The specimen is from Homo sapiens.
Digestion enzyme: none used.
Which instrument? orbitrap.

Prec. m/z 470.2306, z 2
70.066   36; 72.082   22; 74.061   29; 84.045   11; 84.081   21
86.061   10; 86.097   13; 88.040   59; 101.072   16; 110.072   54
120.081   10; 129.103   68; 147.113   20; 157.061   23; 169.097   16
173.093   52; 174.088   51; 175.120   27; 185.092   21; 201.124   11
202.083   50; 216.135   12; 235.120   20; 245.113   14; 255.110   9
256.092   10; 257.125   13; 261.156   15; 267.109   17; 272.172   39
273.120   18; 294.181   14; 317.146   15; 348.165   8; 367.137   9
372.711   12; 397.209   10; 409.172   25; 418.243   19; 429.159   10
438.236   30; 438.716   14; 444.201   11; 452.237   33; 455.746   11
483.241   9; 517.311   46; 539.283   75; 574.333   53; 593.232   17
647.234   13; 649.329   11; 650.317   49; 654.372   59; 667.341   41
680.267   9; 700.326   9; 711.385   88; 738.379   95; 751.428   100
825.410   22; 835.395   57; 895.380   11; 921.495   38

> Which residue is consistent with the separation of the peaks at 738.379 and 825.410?
gap=87.031; residue=serine (S); residue mass=87.032

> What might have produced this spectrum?
NSAQTGSFK
How sure: confident, 99%

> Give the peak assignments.
74.061 (immonium T); 84.045 (immonium Q-NH3); 84.081 (immonium K-NH3); 101.072 (immonium Q); 120.081 (immonium F); 129.103 (y1-H2O); 147.113 (y1); 174.088 (a2); 202.083 (b2); 255.110 (b3-H2O); 256.092 (b3-NH3); 273.120 (b3); 294.181 (y2); 438.236 (y4); 539.283 (y5); 649.329 (y6-H2O); 650.317 (y6-NH3); 667.341 (y6); 738.379 (y7); 825.410 (y8)

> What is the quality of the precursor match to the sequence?
The deviation from the calculated m/z of 470.2302 is +0.9 ppm.

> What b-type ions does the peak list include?
b2 and b3.